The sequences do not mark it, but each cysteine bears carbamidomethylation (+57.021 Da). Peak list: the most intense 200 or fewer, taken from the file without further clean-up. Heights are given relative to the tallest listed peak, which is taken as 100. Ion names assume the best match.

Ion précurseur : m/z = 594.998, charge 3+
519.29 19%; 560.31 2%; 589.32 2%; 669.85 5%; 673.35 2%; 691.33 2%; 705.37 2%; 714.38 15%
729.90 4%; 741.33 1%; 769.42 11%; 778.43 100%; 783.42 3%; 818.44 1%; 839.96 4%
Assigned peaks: y13++ at 778.43 | y13-H2O++ at 769.42 | y12++ at 729.90 | b13++ at 783.42 | y11++ at 673.35 | precursor-NH3+++ at 589.32 | y7 at 818.44
Shortlist:
  NLPLLREEVSREEAK (90%)
PTMs: none
Chemical formula: C76H131N23O26
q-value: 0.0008
Measured neutral mass: 1781.972 Da

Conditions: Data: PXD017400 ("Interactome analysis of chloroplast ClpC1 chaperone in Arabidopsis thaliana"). Sample species: Arabidopsis thaliana. The sample: material: rosette leaf, StrepTactin affinity eluate. Proteins were proteolysed with trypsin. Instrument = Q Exactive.